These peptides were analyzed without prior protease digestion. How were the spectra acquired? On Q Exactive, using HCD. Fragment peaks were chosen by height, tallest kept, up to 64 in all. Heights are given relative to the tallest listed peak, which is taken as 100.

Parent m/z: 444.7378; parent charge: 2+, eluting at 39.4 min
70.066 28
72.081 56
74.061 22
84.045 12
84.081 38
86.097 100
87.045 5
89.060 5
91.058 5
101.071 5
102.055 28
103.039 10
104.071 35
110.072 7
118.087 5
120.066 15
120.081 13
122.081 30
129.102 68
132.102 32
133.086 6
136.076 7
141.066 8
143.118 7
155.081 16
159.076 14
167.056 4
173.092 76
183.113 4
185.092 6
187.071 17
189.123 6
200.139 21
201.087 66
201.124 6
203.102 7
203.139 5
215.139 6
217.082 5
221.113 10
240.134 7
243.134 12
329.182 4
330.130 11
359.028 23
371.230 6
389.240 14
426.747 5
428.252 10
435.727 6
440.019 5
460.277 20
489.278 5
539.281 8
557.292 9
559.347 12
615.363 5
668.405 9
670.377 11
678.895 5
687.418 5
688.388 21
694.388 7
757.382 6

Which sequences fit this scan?
AEEVAKEL 0.99

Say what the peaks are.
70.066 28 none
72.081 56 immonium V
74.061 22 none
84.045 12 immonium E-H2O
84.081 38 immonium K-NH3
86.097 100 immonium L/I
87.045 5 none
89.060 5 none
91.058 5 none
101.071 5 none
102.055 28 immonium E
103.039 10 none
104.071 35 none
110.072 7 none
118.087 5 none
120.066 15 none
120.081 13 none
122.081 30 none
129.102 68 none
132.102 32 y1
133.086 6 none
136.076 7 none
141.066 8 none
143.118 7 none
155.081 16 none
159.076 14 none
167.056 4 none
173.092 76 a2
183.113 4 none
185.092 6 none
187.071 17 none
189.123 6 none
200.139 21 internal AK
201.087 66 b2
201.124 6 none
203.102 7 none
203.139 5 none
215.139 6 none
217.082 5 none
221.113 10 none
240.134 7 none
243.134 12 y2-H2O
329.182 4 internal AKE
330.130 11 b3
359.028 23 none
371.230 6 y3-H2O
389.240 14 y3
426.747 5 none
428.252 10 internal EVAK
435.727 6 prec-H2O(2+)
440.019 5 none
460.277 20 y4
489.278 5 none
539.281 8 none
557.292 9 none
559.347 12 y5
615.363 5 none
668.405 9 none
670.377 11 y6-H2O
678.895 5 none
687.418 5 none
688.388 21 y6
694.388 7 none
757.382 6 none